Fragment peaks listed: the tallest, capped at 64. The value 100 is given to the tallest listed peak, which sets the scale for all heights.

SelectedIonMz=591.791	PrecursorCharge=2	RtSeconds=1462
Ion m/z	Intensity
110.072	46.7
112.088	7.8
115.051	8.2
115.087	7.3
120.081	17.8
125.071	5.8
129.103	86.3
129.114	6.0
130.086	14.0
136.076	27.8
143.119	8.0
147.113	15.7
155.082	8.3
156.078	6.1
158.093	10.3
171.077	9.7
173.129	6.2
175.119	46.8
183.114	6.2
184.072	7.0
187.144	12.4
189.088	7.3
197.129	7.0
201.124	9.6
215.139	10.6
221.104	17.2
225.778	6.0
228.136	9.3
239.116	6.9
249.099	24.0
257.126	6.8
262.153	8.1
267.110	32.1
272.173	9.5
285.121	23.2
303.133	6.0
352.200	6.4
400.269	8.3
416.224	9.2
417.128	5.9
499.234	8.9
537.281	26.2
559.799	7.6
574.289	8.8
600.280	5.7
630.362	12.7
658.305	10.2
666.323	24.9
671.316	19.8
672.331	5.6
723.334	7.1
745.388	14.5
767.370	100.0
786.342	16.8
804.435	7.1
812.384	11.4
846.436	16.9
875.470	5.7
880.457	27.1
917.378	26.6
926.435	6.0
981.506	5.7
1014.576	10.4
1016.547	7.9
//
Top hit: GGSTITEFQSR
Posterior probability: 0.99
Mods: none
Calculated monoisotopic mass: 1181.5677 Da
Intensity explained: 33%
Bonds covered: 8 of 10
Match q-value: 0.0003
Assignments:
ion	m/z
R-NH3 immonium	112.09
b(2)	115.05
F immonium	120.08
R immonium	129.11
y(1)-NH3	158.09
y(1)	175.12
b(3)-H2O	184.07
y(2)	262.15
b(4)-H2O	285.12
b(4)	303.13
y(4)	537.28
y(5)	666.32
y(6)	767.37
y(7)	880.46
y(8)	981.51

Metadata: Protease for the digest: trypsin. The data were collected using HCD fragmentation.